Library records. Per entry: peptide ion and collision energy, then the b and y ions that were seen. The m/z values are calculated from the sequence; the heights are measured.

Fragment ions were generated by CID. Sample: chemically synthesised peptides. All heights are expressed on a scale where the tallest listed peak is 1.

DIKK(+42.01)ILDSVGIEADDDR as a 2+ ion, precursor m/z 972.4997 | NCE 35
m/z=290.15; intensity=0.090; label=y2 | m/z=357.21; intensity=0.020; label=b3 | m/z=405.17; intensity=0.090; label=y3 | m/z=495.23; intensity=0.010; label=y9^2+ | m/z=520.20; intensity=0.050; label=y4 | m/z=527.32; intensity=0.190; label=b4 | m/z=527.81; intensity=0.020; label=b9^2+ | m/z=591.24; intensity=0.200; label=y5 | m/z=640.40; intensity=0.290; label=b5 | m/z=709.34; intensity=0.020; label=y13^2+
m/z=712.90; intensity=0.020; label=b13^2+ | m/z=720.28; intensity=0.410; label=y6 | m/z=753.49; intensity=0.220; label=b6 | m/z=770.42; intensity=0.010; label=b14^2+ | m/z=794.40; intensity=0.020; label=y14^2+ | m/z=833.36; intensity=0.180; label=y7 | m/z=858.44; intensity=0.330; label=y15^2+ | m/z=868.51; intensity=0.450; label=b7 | m/z=885.44; intensity=0.020; label=b16^2+ | m/z=890.39; intensity=1.000; label=y8
m/z=914.99; intensity=0.680; label=y16^2+ | m/z=955.55; intensity=0.160; label=b8 | m/z=989.45; intensity=0.210; label=y9 | m/z=1054.61; intensity=0.230; label=b9 | m/z=1076.49; intensity=0.980; label=y10 | m/z=1111.64; intensity=0.070; label=b10 | m/z=1191.51; intensity=0.550; label=y11 | m/z=1224.72; intensity=0.210; label=b11 | m/z=1304.60; intensity=0.750; label=y12 | m/z=1353.76; intensity=0.110; label=b12
m/z=1417.68; intensity=0.490; label=y13 | m/z=1424.80; intensity=0.060; label=b13 | m/z=1539.83; intensity=0.110; label=b14 | m/z=1587.79; intensity=0.240; label=y14 | m/z=1654.85; intensity=0.170; label=b15 | m/z=1769.88; intensity=0.080; label=b16

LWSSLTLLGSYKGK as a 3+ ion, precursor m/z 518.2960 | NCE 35
m/z=300.17; intensity=0.120; label=b2 | m/z=483.78; intensity=0.010; label=y9^2+ | m/z=583.84; intensity=0.030; label=y11^2+ | m/z=627.36; intensity=1.000; label=y12^2+ | m/z=639.35; intensity=0.040; label=y6 | m/z=703.89; intensity=0.060; label=b13^2+ | m/z=720.40; intensity=0.180; label=y13^2+

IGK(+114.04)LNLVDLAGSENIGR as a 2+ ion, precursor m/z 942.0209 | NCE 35
m/z=345.22; intensity=0.020; label=y3 | m/z=413.25; intensity=0.180; label=b3 | m/z=459.27; intensity=0.090; label=y4 | m/z=484.28; intensity=0.010; label=b8^2+ | m/z=526.33; intensity=0.210; label=b4 | m/z=588.31; intensity=0.090; label=y5 | m/z=622.34; intensity=0.020; label=y12^2+ | m/z=640.38; intensity=0.130; label=b5 | m/z=675.34; intensity=0.160; label=y6 | m/z=679.36; intensity=0.010; label=y13^2+
m/z=732.36; intensity=0.780; label=y7 | m/z=735.90; intensity=0.030; label=y14^2+ | m/z=753.46; intensity=0.260; label=b6 | m/z=769.91; intensity=0.020; label=b14^2+ | m/z=803.40; intensity=0.530; label=y8 | m/z=826.45; intensity=0.010; label=b15^2+ | m/z=852.53; intensity=0.560; label=b7 | m/z=854.97; intensity=0.010; label=b16^2+ | m/z=856.97; intensity=0.150; label=y15^2+ | m/z=885.48; intensity=0.190; label=y16^2+
m/z=916.48; intensity=0.480; label=y9 | m/z=967.56; intensity=0.180; label=b8 | m/z=1031.51; intensity=1.000; label=y10 | m/z=1080.64; intensity=0.250; label=b9 | m/z=1130.58; intensity=0.620; label=y11 | m/z=1151.68; intensity=0.380; label=b10 | m/z=1208.70; intensity=0.100; label=b11 | m/z=1243.66; intensity=0.260; label=y12 | m/z=1295.73; intensity=0.050; label=b12 | m/z=1357.71; intensity=0.440; label=y13
m/z=1424.77; intensity=0.050; label=b13 | m/z=1470.79; intensity=0.240; label=y14 | m/z=1538.82; intensity=0.030; label=b14 | m/z=1651.90; intensity=0.090; label=b15 | m/z=1708.92; intensity=0.030; label=b16

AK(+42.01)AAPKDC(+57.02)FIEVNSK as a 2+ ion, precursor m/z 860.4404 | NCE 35
m/z=242.15; intensity=0.030; label=b2 | m/z=313.19; intensity=0.320; label=b3 | m/z=348.19; intensity=0.170; label=y3 | m/z=384.22; intensity=0.140; label=b4 | m/z=447.26; intensity=0.190; label=y4 | m/z=516.25; intensity=0.020; label=b9^2+ | m/z=572.79; intensity=0.020; label=b10^2+ | m/z=576.30; intensity=0.190; label=y5 | m/z=609.37; intensity=0.020; label=b6 | m/z=620.31; intensity=0.050; label=y10^2+
m/z=637.32; intensity=0.110; label=b11^2+ | m/z=668.83; intensity=0.270; label=y11^2+ | m/z=686.85; intensity=0.040; label=b12^2+ | m/z=689.38; intensity=0.060; label=y6 | m/z=704.35; intensity=0.210; label=y12^2+ | m/z=724.40; intensity=0.150; label=b7 | m/z=739.87; intensity=0.380; label=y13^2+ | m/z=743.87; intensity=0.030; label=b13^2+ | m/z=787.39; intensity=0.090; label=b14^2+ | m/z=824.92; intensity=0.060; label=y14^2+
m/z=836.45; intensity=0.050; label=y7 | m/z=884.43; intensity=0.030; label=b8 | m/z=996.48; intensity=0.200; label=y8 | m/z=1031.50; intensity=0.080; label=b9 | m/z=1111.51; intensity=0.150; label=y9 | m/z=1144.58; intensity=0.150; label=b10 | m/z=1239.60; intensity=0.040; label=y10 | m/z=1273.62; intensity=0.260; label=b11 | m/z=1336.66; intensity=1.000; label=y11 | m/z=1372.69; intensity=0.220; label=b12
m/z=1407.69; intensity=0.190; label=y12 | m/z=1478.73; intensity=0.190; label=y13 | m/z=1486.74; intensity=0.090; label=b13 | m/z=1573.77; intensity=0.020; label=b14

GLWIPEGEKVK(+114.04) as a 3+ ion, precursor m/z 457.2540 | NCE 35
m/z=171.11; intensity=0.140; label=b2 | m/z=261.16; intensity=0.040; label=y1 | m/z=337.70; intensity=0.020; label=y5^2+ | m/z=357.19; intensity=0.200; label=b3 | m/z=360.22; intensity=0.020; label=y2 | m/z=402.22; intensity=0.010; label=y6^2+ | m/z=450.74; intensity=0.710; label=y7^2+ | m/z=470.28; intensity=0.100; label=b4 | m/z=488.32; intensity=0.030; label=y3 | m/z=507.28; intensity=0.430; label=y8^2+
m/z=555.30; intensity=0.030; label=b10^2+ | m/z=567.33; intensity=0.010; label=b5 | m/z=600.32; intensity=1.000; label=y9^2+ | m/z=617.36; intensity=0.010; label=y4 | m/z=656.87; intensity=0.160; label=y10^2+ | m/z=674.38; intensity=0.050; label=y5 | m/z=900.48; intensity=0.140; label=y7

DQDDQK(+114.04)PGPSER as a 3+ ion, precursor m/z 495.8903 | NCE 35
m/z=175.12; intensity=0.010; label=y1 | m/z=244.09; intensity=0.180; label=b2 | m/z=321.66; intensity=1.000; label=y6^2+ | m/z=359.12; intensity=0.060; label=b3 | m/z=391.19; intensity=0.020; label=y3 | m/z=422.68; intensity=0.460; label=b6^2+ | m/z=442.73; intensity=0.130; label=y7^2+ | m/z=471.20; intensity=0.050; label=b7^2+ | m/z=474.15; intensity=0.080; label=b4 | m/z=488.25; intensity=0.130; label=y4
m/z=506.76; intensity=0.050; label=y8^2+ | m/z=545.27; intensity=0.130; label=y5 | m/z=564.28; intensity=0.070; label=y9^2+ | m/z=602.21; intensity=0.130; label=b5 | m/z=621.79; intensity=0.560; label=y10^2+ | m/z=642.32; intensity=0.870; label=y6 | m/z=844.34; intensity=0.220; label=b6

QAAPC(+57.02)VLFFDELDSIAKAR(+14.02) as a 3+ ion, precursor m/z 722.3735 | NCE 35
m/z=271.14; intensity=0.017; label=b3 | m/z=330.21; intensity=0.100; label=y6^2+ | m/z=387.73; intensity=0.017; label=y7^2+ | m/z=388.27; intensity=0.033; label=y3 | m/z=444.27; intensity=0.033; label=y8^2+ | m/z=459.30; intensity=0.083; label=y4 | m/z=508.79; intensity=0.050; label=y9^2+ | m/z=566.30; intensity=0.050; label=y10^2+ | m/z=572.39; intensity=0.033; label=y5 | m/z=627.29; intensity=0.017; label=b6
m/z=659.42; intensity=0.050; label=y6 | m/z=713.37; intensity=0.183; label=y12^2+ | m/z=769.91; intensity=0.350; label=y13^2+ | m/z=774.45; intensity=0.067; label=y7 | m/z=819.45; intensity=0.117; label=y14^2+ | m/z=887.44; intensity=0.033; label=b8 | m/z=899.46; intensity=0.083; label=y15^2+ | m/z=947.99; intensity=1.000; label=y16^2+ | m/z=983.51; intensity=0.533; label=y17^2+ | m/z=1016.57; intensity=0.033; label=y9
m/z=1019.03; intensity=0.033; label=y18^2+ | m/z=1131.60; intensity=0.050; label=y10

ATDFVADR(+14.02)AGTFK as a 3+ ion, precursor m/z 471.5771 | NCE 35
m/z=173.09; intensity=0.070; label=b2 | m/z=288.12; intensity=0.030; label=b3 | m/z=347.21; intensity=0.010; label=y6^2+ | m/z=404.72; intensity=0.030; label=y7^2+ | m/z=435.19; intensity=0.040; label=b4 | m/z=440.24; intensity=0.180; label=y8^2+ | m/z=445.72; intensity=0.050; label=b8^2+ | m/z=452.25; intensity=0.030; label=y4 | m/z=489.77; intensity=0.190; label=y9^2+ | m/z=523.29; intensity=0.020; label=y5
m/z=534.26; intensity=0.020; label=b5 | m/z=563.31; intensity=0.280; label=y10^2+ | m/z=620.82; intensity=1.000; label=y11^2+ | m/z=671.34; intensity=0.130; label=y12^2+

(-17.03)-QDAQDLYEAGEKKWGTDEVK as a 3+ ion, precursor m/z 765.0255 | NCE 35
m/z=246.18; intensity=0.070; label=y2 | m/z=298.10; intensity=0.080; label=b3 | m/z=375.22; intensity=0.040; label=y3 | m/z=417.70; intensity=0.010; label=y7^2+ | m/z=426.16; intensity=0.060; label=b4 | m/z=481.75; intensity=0.030; label=y8^2+ | m/z=490.25; intensity=0.010; label=y4 | m/z=541.19; intensity=0.500; label=b5 | m/z=545.80; intensity=0.070; label=y9^2+ | m/z=591.30; intensity=0.020; label=y5
m/z=610.32; intensity=0.020; label=y10^2+ | m/z=638.83; intensity=0.070; label=y11^2+ | m/z=648.32; intensity=0.110; label=y6 | m/z=654.27; intensity=0.180; label=b6 | m/z=666.29; intensity=0.070; label=b12^2+ | m/z=674.35; intensity=0.280; label=y12^2+ | m/z=730.34; intensity=0.140; label=b13^2+ | m/z=738.87; intensity=0.400; label=y13^2+ | m/z=817.34; intensity=0.080; label=b7 | m/z=820.40; intensity=0.950; label=y14^2+
m/z=823.38; intensity=0.030; label=b14^2+ | m/z=834.40; intensity=0.150; label=y7 | m/z=876.94; intensity=0.640; label=y15^2+ | m/z=902.41; intensity=0.020; label=b16^2+ | m/z=934.46; intensity=1.000; label=y16^2+ | m/z=946.38; intensity=0.030; label=b8 | m/z=959.93; intensity=0.160; label=b17^2+ | m/z=962.49; intensity=0.050; label=y8 | m/z=998.49; intensity=0.070; label=y17^2+ | m/z=1017.42; intensity=0.020; label=b9
m/z=1024.45; intensity=0.210; label=b18^2+ | m/z=1034.01; intensity=0.010; label=y18^2+ | m/z=1073.98; intensity=0.020; label=b19^2+ | m/z=1074.44; intensity=0.030; label=b10 | m/z=1090.59; intensity=0.020; label=y9 | m/z=1091.52; intensity=0.010; label=y19^2+ | m/z=1203.48; intensity=0.010; label=b11 | m/z=1459.67; intensity=0.010; label=b13